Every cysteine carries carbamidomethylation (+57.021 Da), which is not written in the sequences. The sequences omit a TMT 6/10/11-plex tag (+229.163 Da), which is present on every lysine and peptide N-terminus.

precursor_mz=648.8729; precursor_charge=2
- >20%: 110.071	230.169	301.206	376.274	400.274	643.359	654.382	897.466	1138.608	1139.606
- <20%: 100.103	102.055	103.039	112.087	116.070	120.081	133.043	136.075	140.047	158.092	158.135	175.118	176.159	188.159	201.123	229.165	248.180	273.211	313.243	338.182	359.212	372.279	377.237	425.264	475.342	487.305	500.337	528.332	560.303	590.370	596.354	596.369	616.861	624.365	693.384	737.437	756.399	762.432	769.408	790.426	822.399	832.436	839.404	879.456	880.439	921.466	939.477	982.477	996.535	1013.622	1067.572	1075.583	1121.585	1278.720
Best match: AVQDFMK
Probability: 99%
Mods: only the fixed ones
Chemical formula: C53[13C]8H99N11[15N]2O15S
Calculated mass: 1295.7313 Da
Error: -0.1 ppm
Matched intensity: 55%
Bond coverage: 6 of 6
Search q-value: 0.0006
Taxon: Nematostella vectensis
Ions assigned:
120.08 immonium F
230.17 tag ion
273.21 a1
301.21 b1
372.28 a2
376.27 y1
400.27 b2
500.34 a3
528.33 b3
643.36 b4
654.38 y3
762.43 a5
769.41 y4
790.43 b5
879.46 y5-H2O
880.44 y5-NH3
897.47 y5
921.47 b6
996.54 y6

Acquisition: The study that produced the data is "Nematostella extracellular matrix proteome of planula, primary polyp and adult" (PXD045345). The sample was obtained from Nematostella vectensis. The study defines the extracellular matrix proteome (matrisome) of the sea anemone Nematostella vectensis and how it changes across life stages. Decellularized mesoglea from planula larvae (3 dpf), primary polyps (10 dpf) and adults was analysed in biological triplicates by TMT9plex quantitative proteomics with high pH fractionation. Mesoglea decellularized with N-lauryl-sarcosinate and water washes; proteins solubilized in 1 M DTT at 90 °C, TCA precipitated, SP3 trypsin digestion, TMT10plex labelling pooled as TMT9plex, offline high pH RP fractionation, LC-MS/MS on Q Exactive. The sample: material: decellularized mesoglea (extracellular matrix). Digest: trypsin. Recorded on Q Exactive.